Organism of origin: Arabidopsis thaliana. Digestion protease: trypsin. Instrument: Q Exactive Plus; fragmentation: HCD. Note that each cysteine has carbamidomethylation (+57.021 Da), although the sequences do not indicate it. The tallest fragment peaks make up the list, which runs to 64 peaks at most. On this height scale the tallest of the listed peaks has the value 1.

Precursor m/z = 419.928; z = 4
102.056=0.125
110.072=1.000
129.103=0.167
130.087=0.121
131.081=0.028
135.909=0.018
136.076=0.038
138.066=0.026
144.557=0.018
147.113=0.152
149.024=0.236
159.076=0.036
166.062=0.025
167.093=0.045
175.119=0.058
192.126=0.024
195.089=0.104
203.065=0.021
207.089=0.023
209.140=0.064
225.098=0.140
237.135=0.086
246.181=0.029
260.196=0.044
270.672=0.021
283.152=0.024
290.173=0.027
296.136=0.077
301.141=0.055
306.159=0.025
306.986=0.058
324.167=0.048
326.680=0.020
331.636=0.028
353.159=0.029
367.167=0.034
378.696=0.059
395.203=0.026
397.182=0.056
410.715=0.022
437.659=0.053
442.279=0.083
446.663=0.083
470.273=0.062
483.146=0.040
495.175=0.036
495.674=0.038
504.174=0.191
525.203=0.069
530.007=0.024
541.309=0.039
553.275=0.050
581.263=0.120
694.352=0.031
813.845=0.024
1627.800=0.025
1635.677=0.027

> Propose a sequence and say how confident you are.
HGTGGDHDDDEASHVK - 99%

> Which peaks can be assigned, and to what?
imm(E)	102.056
imm(H)	110.072
y1-H2O	129.103
y1-NH3	130.087
int(GT-CO)	131.081
y1	147.113
int(GT)	159.076
a2	167.093
y3++	192.126
b2	195.089
int(SH-H2O)	207.089
int(HV-CO)	209.140
int(SH)	225.098
int(HV)	237.135
y2	246.181
b3	296.136
int(SHV)	324.167
b7++	331.636
b4	353.159
int(ASHV)	395.203
b9-H2O++	437.659
b9++	446.663
y4	470.273
int(DHDD)	483.146
b10-H2O++	495.175
b10-H2O++ iso1	495.674
b10++	504.174
b6	525.203
y5	541.309

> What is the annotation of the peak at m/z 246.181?
Ion y2 is the peak at m/z 246.181: the last 2 residues (VK), charge 1+.